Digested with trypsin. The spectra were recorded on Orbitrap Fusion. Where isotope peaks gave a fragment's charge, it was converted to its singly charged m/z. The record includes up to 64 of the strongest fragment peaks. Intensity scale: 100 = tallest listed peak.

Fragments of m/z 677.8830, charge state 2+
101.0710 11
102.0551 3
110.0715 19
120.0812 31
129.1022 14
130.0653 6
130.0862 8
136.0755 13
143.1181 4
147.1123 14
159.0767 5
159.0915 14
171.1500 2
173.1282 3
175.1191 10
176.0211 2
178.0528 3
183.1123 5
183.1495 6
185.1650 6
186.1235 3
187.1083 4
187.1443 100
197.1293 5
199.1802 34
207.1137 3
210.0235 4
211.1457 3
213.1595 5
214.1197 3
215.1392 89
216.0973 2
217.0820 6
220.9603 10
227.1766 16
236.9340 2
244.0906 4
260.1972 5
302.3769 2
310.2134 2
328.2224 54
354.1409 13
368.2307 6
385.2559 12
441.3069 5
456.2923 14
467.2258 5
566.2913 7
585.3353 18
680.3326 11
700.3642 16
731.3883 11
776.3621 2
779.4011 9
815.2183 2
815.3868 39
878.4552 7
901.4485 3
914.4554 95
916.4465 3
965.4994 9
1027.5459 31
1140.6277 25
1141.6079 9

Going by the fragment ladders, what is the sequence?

Since the precursor at m/z 677.8830 has charge 2+, its neutral mass is 1353.751 Da.

y ions: C-terminus first, starting mass water plus a proton (19.018):
y1 175.1191: +156.1013 = R
y3 385.2559: +210.1368 = a gap consistent with L/I + P
y4 456.2923: +71.0364 = A
y5 585.3353: +129.0430 = E
y6 700.3642: +115.0289 = D
y7 815.3868: +115.0226 = D
y8 914.4554: +99.0686 = V
y9 1027.5459: +113.0905 = L/I
y10 1140.6277: +113.0818 = L/I
Last y ion to whole peptide (MH+): 214.13 = a gap consistent with L/I + T

b ladder, starting at 1.007 for a proton, read from the N-terminus:
b2 215.1392: +214.1319 = a gap consistent with L/I + T
b3 328.2224: +113.0832 = L/I
b4 441.3069: +113.0845 = L/I

Result: <gap 214.1319>LLVDDEA<gap 210.1368>R, incomplete where a mass is shown. Mass does not tell L from I, so L stands for either.

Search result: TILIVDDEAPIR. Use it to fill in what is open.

214.1319: TI, 214.132 by calculation
210.1368: PI, 210.137 by calculation
Peptide mass: 1353.750 Da (calculated).

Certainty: 99%
Assigned peaks: 102.0551 imm. E, 175.1191 y1, 183.1495 int(PI-CO), 185.1650 int(IV-CO), 187.1443 a2, 197.1293 b2-H2O, 199.1802 int(IL-CO), 211.1457 int(PI), 213.1595 int(IV), 215.1392 b2, 227.1766 int(IL), 310.2134 b3-H2O, 328.2224 b3, 368.2307 y3-NH3, 385.2559 y3, 441.3069 b4, 456.2923 y4, 585.3353 y5, 700.3642 y6, 815.3868 y7, 914.4554 y8, 1027.5459 y9, 1140.6277 y10